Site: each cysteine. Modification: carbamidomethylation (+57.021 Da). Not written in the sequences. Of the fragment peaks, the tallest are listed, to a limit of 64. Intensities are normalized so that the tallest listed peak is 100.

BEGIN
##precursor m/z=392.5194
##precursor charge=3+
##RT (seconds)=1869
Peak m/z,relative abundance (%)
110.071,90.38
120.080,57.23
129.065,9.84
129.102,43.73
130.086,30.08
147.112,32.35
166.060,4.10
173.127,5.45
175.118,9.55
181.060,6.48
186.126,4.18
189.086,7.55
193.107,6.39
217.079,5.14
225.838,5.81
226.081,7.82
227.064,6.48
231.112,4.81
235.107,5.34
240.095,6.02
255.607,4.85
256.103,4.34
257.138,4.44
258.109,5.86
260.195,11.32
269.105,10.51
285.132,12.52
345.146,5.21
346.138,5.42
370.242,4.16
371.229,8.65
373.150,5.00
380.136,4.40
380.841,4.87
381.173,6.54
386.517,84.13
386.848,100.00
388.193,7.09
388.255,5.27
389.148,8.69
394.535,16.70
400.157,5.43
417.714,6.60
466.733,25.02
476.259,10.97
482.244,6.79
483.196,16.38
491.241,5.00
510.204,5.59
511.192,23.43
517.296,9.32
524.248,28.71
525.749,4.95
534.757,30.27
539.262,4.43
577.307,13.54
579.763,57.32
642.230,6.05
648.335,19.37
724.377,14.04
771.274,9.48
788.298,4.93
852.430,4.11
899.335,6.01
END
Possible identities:
- QN[Deamidated]FHMEQLK	0.99
Precursor mass error: -6.6 ppm | Matched intensity: 69% | Backbone bonds with an ion: 7 of 8 | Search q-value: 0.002 | Taxon: Homo sapiens
Assignments:
  110.071 Imm-H
  120.080 Imm-F
  129.102 y1-H2O+
  130.086 y1-NH3+
  147.112 y1+
  226.081 b2-H2O+
  227.064 b2-NH3+
  240.095 int. EQ-H2O
  255.607 b4-H2O++
  257.138 int. FH-CO
  258.109 int. EQ
  260.195 y2+
  269.105 int. HM
  285.132 int. FH
  370.242 y3-H2O+
  371.229 y3-NH3+
  373.150 b3-H2O+
  386.517 precursor-H2O+++
  386.848 precursor-NH3+++
  388.255 y3+
  389.148 int. MEQ
  400.157 int. N[Deamidated]FH
  466.733 y7++
  510.204 b4-H2O+
  511.192 b4-NH3+
  517.296 y4+
  524.248 y8++
  642.230 b5-NH3+
  648.335 y5+
  771.274 b6-NH3+
  788.298 b6+
  899.335 b7-NH3+

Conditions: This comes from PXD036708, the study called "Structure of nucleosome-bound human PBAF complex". The sample analysed here came from Homo sapiens. The sample: strain: Expi293F; material: purified recombinant PBAF complex bound to acetylated nucleosome; treatment: DSS cross-linking with ADP-BeF3. The sample was digested using trypsin. Fragmentation by HCD; spectra measured on Q Exactive.